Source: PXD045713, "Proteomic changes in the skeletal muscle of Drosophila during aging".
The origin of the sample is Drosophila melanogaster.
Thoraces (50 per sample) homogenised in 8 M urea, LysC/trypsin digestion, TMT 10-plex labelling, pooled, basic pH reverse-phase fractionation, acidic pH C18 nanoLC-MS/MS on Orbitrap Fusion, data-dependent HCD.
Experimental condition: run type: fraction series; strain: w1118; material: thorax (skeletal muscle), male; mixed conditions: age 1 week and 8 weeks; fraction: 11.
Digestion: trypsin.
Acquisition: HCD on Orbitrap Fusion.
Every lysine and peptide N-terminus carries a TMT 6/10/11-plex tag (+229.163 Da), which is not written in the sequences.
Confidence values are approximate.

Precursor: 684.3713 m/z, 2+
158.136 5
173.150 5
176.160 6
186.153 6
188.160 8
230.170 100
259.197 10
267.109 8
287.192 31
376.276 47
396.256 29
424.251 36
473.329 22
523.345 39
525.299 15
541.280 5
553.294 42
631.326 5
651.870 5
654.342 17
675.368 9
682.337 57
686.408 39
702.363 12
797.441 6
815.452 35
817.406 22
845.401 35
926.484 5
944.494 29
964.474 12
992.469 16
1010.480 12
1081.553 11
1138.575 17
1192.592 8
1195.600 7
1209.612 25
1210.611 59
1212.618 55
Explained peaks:
ion	m/z
y1 +K	376.276
y2 +F	523.345
y3 +Y	686.408
y4 +E	815.452
y5 +E	944.494
y6 +H	1081.553
y6^2+	541.280
b1 +G	287.192
b2 +H	424.251
b3 +E	553.294
b4 +E	682.337
b5 +Y	845.401
b6 +F	992.469
y4-H2O	797.441
y5-H2O	926.484
a1	259.197
a2	396.256
a3	525.299
a4	654.342
a5	817.406
a6	964.474
precursor-H2O^2+	675.368
int. HE	267.109
tag ion	230.170
Leading candidate: GHEEYFK, probability 99%
Modified residues: only the fixed ones | Formula: C58[13C]8H96N12[15N]2O17 | Calculated monoisotopic mass: 1366.7287 Da | Explained intensity: 72% | Backbone bonds with an ion: 6 of 6 | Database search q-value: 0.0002 | Protein match: LD44267p (Dmel\CG1105, Q9VI53) | Protein positions: 74-80 | Species: Drosophila melanogaster